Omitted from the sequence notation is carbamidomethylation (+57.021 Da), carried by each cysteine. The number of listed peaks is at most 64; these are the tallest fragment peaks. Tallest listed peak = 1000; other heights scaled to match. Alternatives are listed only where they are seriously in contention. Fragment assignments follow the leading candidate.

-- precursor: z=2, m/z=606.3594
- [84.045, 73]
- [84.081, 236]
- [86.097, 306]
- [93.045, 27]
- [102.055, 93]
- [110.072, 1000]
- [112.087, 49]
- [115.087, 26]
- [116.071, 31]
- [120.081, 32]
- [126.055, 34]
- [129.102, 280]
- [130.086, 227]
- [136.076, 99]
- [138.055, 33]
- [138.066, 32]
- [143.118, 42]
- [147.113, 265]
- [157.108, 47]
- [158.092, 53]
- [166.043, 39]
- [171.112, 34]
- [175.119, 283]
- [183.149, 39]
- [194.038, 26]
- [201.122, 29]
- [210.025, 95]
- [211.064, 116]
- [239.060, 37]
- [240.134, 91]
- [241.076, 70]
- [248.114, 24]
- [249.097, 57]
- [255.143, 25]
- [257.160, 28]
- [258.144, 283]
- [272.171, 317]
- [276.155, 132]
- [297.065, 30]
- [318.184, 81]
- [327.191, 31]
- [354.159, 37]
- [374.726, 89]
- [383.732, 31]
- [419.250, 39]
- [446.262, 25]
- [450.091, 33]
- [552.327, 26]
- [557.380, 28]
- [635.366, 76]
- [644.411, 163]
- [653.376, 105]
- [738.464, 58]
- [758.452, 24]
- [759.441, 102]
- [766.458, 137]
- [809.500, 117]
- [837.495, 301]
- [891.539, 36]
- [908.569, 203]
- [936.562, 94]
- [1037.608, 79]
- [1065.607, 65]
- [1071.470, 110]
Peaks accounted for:
* 147.113 = y1+
* 276.155 = y2+
* 446.262 = y4+
* 552.327 = b5+
* 653.376 = b6+
* 327.191 = b6++
* 766.458 = b7+
* 383.732 = b7++
* 837.495 = b8+
* 419.250 = b8++
* 936.562 = b9+
* 1065.607 = b10+
* 129.102 = y1-H2O+
* 130.086 = y1-NH3+
* 258.144 = y2-H2O+
* 1037.608 = y10-H2O+
* 635.366 = b6-H2O+
* 318.184 = b6-H2O++
* 374.726 = b7-H2O++
* 738.464 = a7+
* 809.500 = a8+
* 908.569 = a9+
* 84.045 = E-H2O immonium
* 84.081 = K-NH3 immonium
* 86.097 = L/I immonium
* 102.055 = E immonium
* 112.087 = R-NH3 immonium
Likeliest peptide: RPINATLAVEK
Estimated probability: 0.99
Modified residues: none | Matched intensity: 51% | Backbone bonds with an ion: 6 of 10 | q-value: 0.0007 | Measured neutral mass: 1210.704 Da | Peptide ends: one end was not made by the enzyme | Residues whose order the peaks leave open: R1-A5

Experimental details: Species sampled: Homo sapiens. Proteolysis was carried out with trypsin. MS2 spectra: HCD, acquired on Q Exactive.